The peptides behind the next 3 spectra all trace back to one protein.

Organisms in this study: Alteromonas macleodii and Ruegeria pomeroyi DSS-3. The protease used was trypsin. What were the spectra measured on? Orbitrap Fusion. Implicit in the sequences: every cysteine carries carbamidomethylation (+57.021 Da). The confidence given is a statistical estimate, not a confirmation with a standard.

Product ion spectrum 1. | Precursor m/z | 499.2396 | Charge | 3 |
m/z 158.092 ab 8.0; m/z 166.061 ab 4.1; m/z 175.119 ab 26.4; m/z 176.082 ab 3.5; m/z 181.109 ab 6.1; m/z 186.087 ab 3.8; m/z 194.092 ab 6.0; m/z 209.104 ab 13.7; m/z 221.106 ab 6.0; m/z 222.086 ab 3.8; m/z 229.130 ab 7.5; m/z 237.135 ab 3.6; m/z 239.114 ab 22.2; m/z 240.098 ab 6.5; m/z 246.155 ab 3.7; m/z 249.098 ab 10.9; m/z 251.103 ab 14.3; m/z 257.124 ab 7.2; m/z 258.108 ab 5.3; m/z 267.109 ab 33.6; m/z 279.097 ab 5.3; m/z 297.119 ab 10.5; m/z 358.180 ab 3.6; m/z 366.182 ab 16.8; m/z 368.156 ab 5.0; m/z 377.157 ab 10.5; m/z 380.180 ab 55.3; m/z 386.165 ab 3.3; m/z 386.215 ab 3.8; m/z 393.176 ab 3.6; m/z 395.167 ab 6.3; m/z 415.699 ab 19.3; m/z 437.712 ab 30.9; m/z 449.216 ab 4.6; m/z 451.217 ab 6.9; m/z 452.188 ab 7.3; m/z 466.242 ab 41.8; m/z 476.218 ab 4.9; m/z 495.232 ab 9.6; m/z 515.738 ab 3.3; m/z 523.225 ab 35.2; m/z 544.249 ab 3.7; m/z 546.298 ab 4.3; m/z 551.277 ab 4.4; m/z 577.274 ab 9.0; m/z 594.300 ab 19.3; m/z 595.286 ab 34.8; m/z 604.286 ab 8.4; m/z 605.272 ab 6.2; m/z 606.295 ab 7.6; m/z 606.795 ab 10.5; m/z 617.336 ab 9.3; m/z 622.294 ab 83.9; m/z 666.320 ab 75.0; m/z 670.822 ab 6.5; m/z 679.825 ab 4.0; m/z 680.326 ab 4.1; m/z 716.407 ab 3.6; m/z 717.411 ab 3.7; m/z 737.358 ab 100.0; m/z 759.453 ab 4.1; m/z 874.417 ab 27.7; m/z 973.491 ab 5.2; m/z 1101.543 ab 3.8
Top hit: HEQGAVHAAEGYAR
Confidence: confident
Next best: none
Interpreted peaks:
m/z 158.092 ab 8.0 annotation y1-NH3; m/z 166.061 ab 4.1 annotation ?; m/z 175.119 ab 26.4 annotation y1; m/z 176.082 ab 3.5 annotation ?; m/z 181.109 ab 6.1 annotation internal HA-CO; m/z 186.087 ab 3.8 annotation internal QG; m/z 194.092 ab 6.0 annotation ?; m/z 209.104 ab 13.7 annotation internal HA; m/z 221.106 ab 6.0 annotation ?; m/z 222.086 ab 3.8 annotation ?; m/z 229.130 ab 7.5 annotation y2-NH3; m/z 237.135 ab 3.6 annotation internal VH; m/z 239.114 ab 22.2 annotation a2; m/z 240.098 ab 6.5 annotation internal EQ-H2O; m/z 246.155 ab 3.7 annotation y2; m/z 249.098 ab 10.9 annotation b2-H2O; m/z 251.103 ab 14.3 annotation ?; m/z 257.124 ab 7.2 annotation internal QGA; m/z 258.108 ab 5.3 annotation internal EQ; m/z 267.109 ab 33.6 annotation b2; m/z 279.097 ab 5.3 annotation ?; m/z 297.119 ab 10.5 annotation ?; m/z 358.180 ab 3.6 annotation ?; m/z 366.182 ab 16.8 annotation ?; m/z 368.156 ab 5.0 annotation ?; m/z 377.157 ab 10.5 annotation b3-H2O; m/z 380.180 ab 55.3 annotation b7 2+; m/z 386.165 ab 3.3 annotation internal EQGA; m/z 386.215 ab 3.8 annotation ?; m/z 393.176 ab 3.6 annotation ?; m/z 395.167 ab 6.3 annotation b3; m/z 415.699 ab 19.3 annotation b8 2+; m/z 437.712 ab 30.9 annotation y8 2+; m/z 449.216 ab 4.6 annotation y4-NH3; m/z 451.217 ab 6.9 annotation b9 2+; m/z 452.188 ab 7.3 annotation b4; m/z 466.242 ab 41.8 annotation y4; m/z 476.218 ab 4.9 annotation ?; m/z 495.232 ab 9.6 annotation a5; m/z 515.738 ab 3.3 annotation b10 2+; m/z 523.225 ab 35.2 annotation b5; m/z 544.249 ab 3.7 annotation b11 2+; m/z 546.298 ab 4.3 annotation ?; m/z 551.277 ab 4.4 annotation y11 2+; m/z 577.274 ab 9.0 annotation y5-H2O; m/z 594.300 ab 19.3 annotation a6; m/z 595.286 ab 34.8 annotation y5; m/z 604.286 ab 8.4 annotation b6-H2O; m/z 605.272 ab 6.2 annotation b6-NH3; m/z 606.295 ab 7.6 annotation y12-H2O 2+; m/z 606.795 ab 10.5 annotation y12-NH3 2+; m/z 617.336 ab 9.3 annotation ?; m/z 622.294 ab 83.9 annotation b6; m/z 666.320 ab 75.0 annotation y6; m/z 670.822 ab 6.5 annotation y13-H2O 2+; m/z 679.825 ab 4.0 annotation y13 2+; m/z 680.326 ab 4.1 annotation y13 2+ iso1; m/z 716.407 ab 3.6 annotation ?; m/z 717.411 ab 3.7 annotation ?; m/z 737.358 ab 100.0 annotation y7; m/z 759.453 ab 4.1 annotation ?; m/z 874.417 ab 27.7 annotation y8; m/z 973.491 ab 5.2 annotation y9; m/z 1101.543 ab 3.8 annotation y11

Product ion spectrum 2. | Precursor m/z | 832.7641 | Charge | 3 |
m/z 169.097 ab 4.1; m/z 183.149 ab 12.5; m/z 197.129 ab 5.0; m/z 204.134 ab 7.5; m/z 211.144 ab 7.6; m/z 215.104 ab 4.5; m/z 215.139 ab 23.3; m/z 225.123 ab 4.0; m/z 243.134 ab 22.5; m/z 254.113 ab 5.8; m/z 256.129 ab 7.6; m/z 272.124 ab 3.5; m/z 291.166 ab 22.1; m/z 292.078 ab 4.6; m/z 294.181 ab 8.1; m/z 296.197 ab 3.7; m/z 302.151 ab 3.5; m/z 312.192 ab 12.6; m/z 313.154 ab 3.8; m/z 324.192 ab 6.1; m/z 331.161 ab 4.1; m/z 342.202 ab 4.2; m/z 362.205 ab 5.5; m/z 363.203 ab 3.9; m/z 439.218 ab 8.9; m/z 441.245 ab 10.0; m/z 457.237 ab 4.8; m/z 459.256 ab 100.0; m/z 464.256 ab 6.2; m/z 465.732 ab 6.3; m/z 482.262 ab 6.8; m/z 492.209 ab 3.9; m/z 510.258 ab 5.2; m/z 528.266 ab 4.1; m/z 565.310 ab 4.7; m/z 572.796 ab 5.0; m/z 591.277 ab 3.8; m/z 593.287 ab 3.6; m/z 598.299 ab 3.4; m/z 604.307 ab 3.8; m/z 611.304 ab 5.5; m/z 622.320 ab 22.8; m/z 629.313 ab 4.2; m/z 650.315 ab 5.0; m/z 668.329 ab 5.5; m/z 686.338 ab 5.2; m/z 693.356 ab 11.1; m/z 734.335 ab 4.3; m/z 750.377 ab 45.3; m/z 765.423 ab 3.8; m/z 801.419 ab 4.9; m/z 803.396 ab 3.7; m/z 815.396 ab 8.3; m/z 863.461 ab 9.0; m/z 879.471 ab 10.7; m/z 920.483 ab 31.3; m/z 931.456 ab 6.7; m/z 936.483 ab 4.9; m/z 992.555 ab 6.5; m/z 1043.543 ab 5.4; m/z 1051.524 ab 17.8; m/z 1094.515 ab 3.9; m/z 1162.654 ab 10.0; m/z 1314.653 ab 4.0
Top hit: ELVDATGFPITSTLMGLGAYPASGK
Confidence: confident
Next best: none
Interpreted peaks:
m/z 169.097 ab 4.1 annotation internal PA; m/z 183.149 ab 12.5 annotation internal PI-CO; m/z 197.129 ab 5.0 annotation ?; m/z 204.134 ab 7.5 annotation y2; m/z 211.144 ab 7.6 annotation internal PI; m/z 215.104 ab 4.5 annotation internal VD; m/z 215.139 ab 23.3 annotation a2; m/z 225.123 ab 4.0 annotation b2-H2O; m/z 243.134 ab 22.5 annotation b2; m/z 254.113 ab 5.8 annotation ?; m/z 256.129 ab 7.6 annotation internal PAS; m/z 272.124 ab 3.5 annotation ?; m/z 291.166 ab 22.1 annotation y3; m/z 292.078 ab 4.6 annotation ?; m/z 294.181 ab 8.1 annotation internal PIT-H2O; m/z 296.197 ab 3.7 annotation ?; m/z 302.151 ab 3.5 annotation internal GFP; m/z 312.192 ab 12.6 annotation internal PIT; m/z 313.154 ab 3.8 annotation ?; m/z 324.192 ab 6.1 annotation b3-H2O; m/z 331.161 ab 4.1 annotation ?; m/z 342.202 ab 4.2 annotation b3; m/z 362.205 ab 5.5 annotation y4; m/z 363.203 ab 3.9 annotation ?; m/z 439.218 ab 8.9 annotation b4-H2O; m/z 441.245 ab 10.0 annotation y5-H2O; m/z 457.237 ab 4.8 annotation ?; m/z 459.256 ab 100.0 annotation y5; m/z 464.256 ab 6.2 annotation ?; m/z 465.732 ab 6.3 annotation ?; m/z 482.262 ab 6.8 annotation ?; m/z 492.209 ab 3.9 annotation ?; m/z 510.258 ab 5.2 annotation b5-H2O; m/z 528.266 ab 4.1 annotation b5; m/z 565.310 ab 4.7 annotation ?; m/z 572.796 ab 5.0 annotation ?; m/z 591.277 ab 3.8 annotation ?; m/z 593.287 ab 3.6 annotation ?; m/z 598.299 ab 3.4 annotation ?; m/z 604.307 ab 3.8 annotation y6-H2O; m/z 611.304 ab 5.5 annotation b6-H2O; m/z 622.320 ab 22.8 annotation y6; m/z 629.313 ab 4.2 annotation b6; m/z 650.315 ab 5.0 annotation ?; m/z 668.329 ab 5.5 annotation b7-H2O; m/z 686.338 ab 5.2 annotation b7; m/z 693.356 ab 11.1 annotation y7; m/z 734.335 ab 4.3 annotation ?; m/z 750.377 ab 45.3 annotation y8; m/z 765.423 ab 3.8 annotation ?; m/z 801.419 ab 4.9 annotation ?; m/z 803.396 ab 3.7 annotation ?; m/z 815.396 ab 8.3 annotation b8-H2O; m/z 863.461 ab 9.0 annotation y9; m/z 879.471 ab 10.7 annotation ?; m/z 920.483 ab 31.3 annotation y10; m/z 931.456 ab 6.7 annotation ?; m/z 936.483 ab 4.9 annotation ?; m/z 992.555 ab 6.5 annotation ?; m/z 1043.543 ab 5.4 annotation b10; m/z 1051.524 ab 17.8 annotation y11; m/z 1094.515 ab 3.9 annotation ?; m/z 1162.654 ab 10.0 annotation ?; m/z 1314.653 ab 4.0 annotation b13-H2O

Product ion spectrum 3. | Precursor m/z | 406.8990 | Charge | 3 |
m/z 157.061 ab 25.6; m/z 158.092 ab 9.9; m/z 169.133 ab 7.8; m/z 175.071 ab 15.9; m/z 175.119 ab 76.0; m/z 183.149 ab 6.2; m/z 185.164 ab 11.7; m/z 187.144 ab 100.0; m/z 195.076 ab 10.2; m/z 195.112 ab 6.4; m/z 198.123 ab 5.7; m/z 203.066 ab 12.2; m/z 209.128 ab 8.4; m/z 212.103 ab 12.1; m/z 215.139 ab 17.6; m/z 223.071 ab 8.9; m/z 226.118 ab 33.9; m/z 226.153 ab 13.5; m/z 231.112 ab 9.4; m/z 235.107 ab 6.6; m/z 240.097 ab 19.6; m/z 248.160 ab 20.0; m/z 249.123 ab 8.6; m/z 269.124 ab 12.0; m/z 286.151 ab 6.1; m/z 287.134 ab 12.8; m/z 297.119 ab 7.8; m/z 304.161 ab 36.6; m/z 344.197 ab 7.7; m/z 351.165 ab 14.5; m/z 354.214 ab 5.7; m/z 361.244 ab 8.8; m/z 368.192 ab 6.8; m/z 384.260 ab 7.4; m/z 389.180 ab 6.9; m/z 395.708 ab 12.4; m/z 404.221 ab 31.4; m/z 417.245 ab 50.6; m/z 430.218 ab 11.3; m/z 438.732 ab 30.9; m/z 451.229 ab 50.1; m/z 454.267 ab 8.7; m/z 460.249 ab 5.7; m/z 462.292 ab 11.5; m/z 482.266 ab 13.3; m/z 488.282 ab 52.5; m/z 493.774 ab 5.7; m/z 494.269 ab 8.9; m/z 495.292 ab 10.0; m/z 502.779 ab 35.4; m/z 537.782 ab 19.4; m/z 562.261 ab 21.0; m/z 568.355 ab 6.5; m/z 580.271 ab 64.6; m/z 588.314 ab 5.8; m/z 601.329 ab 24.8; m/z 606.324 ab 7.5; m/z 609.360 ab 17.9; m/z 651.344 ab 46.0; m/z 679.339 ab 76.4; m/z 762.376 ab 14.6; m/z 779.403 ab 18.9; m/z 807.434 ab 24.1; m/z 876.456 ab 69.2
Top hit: TIKPQYALER
Confidence: confident
Next best: none
Interpreted peaks:
m/z 157.061 ab 25.6 annotation ?; m/z 158.092 ab 9.9 annotation y1-NH3; m/z 169.133 ab 7.8 annotation ?; m/z 175.071 ab 15.9 annotation ?; m/z 175.119 ab 76.0 annotation y1; m/z 183.149 ab 6.2 annotation ?; m/z 185.164 ab 11.7 annotation ?; m/z 187.144 ab 100.0 annotation a2; m/z 195.076 ab 10.2 annotation ?; m/z 195.112 ab 6.4 annotation ?; m/z 198.123 ab 5.7 annotation internal PQ-CO; m/z 203.066 ab 12.2 annotation ?; m/z 209.128 ab 8.4 annotation y3 2+; m/z 212.103 ab 12.1 annotation ?; m/z 215.139 ab 17.6 annotation b2; m/z 223.071 ab 8.9 annotation ?; m/z 226.118 ab 33.9 annotation internal PQ; m/z 226.153 ab 13.5 annotation internal KP; m/z 231.112 ab 9.4 annotation ?; m/z 235.107 ab 6.6 annotation internal YA; m/z 240.097 ab 19.6 annotation ?; m/z 248.160 ab 20.0 annotation ?; m/z 249.123 ab 8.6 annotation ?; m/z 269.124 ab 12.0 annotation ?; m/z 286.151 ab 6.1 annotation y2-H2O; m/z 287.134 ab 12.8 annotation y2-NH3; m/z 297.119 ab 7.8 annotation ?; m/z 304.161 ab 36.6 annotation y2; m/z 344.197 ab 7.7 annotation ?; m/z 351.165 ab 14.5 annotation ?; m/z 354.214 ab 5.7 annotation internal KPQ; m/z 361.244 ab 8.8 annotation ?; m/z 368.192 ab 6.8 annotation ?; m/z 384.260 ab 7.4 annotation ?; m/z 389.180 ab 6.9 annotation internal PQY; m/z 395.708 ab 12.4 annotation ?; m/z 404.221 ab 31.4 annotation ?; m/z 417.245 ab 50.6 annotation y3; m/z 430.218 ab 11.3 annotation y7-NH3 2+; m/z 438.732 ab 30.9 annotation y7 2+; m/z 451.229 ab 50.1 annotation ?; m/z 454.267 ab 8.7 annotation ?; m/z 460.249 ab 5.7 annotation ?; m/z 462.292 ab 11.5 annotation ?; m/z 482.266 ab 13.3 annotation ?; m/z 488.282 ab 52.5 annotation y4; m/z 493.774 ab 5.7 annotation y8-H2O 2+; m/z 494.269 ab 8.9 annotation y8-NH3 2+; m/z 495.292 ab 10.0 annotation ?; m/z 502.779 ab 35.4 annotation y8 2+; m/z 537.782 ab 19.4 annotation ?; m/z 562.261 ab 21.0 annotation ?; m/z 568.355 ab 6.5 annotation ?; m/z 580.271 ab 64.6 annotation ?; m/z 588.314 ab 5.8 annotation ?; m/z 601.329 ab 24.8 annotation ?; m/z 606.324 ab 7.5 annotation ?; m/z 609.360 ab 17.9 annotation ?; m/z 651.344 ab 46.0 annotation y5; m/z 679.339 ab 76.4 annotation ?; m/z 762.376 ab 14.6 annotation y6-NH3; m/z 779.403 ab 18.9 annotation y6; m/z 807.434 ab 24.1 annotation ?; m/z 876.456 ab 69.2 annotation y7
Probably mixed in: EQGVKVEFER, 3+, precursor 407.55. Ions: 451.229 (y3), 580.271 (y4), 679.339 (y5), 807.434 (y6)

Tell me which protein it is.
Acetolactate synthase (ilvB, Q3V7J4, Ruegeria pomeroyi).

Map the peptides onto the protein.
HEQGAVHAAEGYAR (51-64), ELVDATGFPITSTLMGLGAYPASGK (228-252), TIKPQYALER (371-380).

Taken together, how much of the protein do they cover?
Covered: 49 of 583 residues = 8%.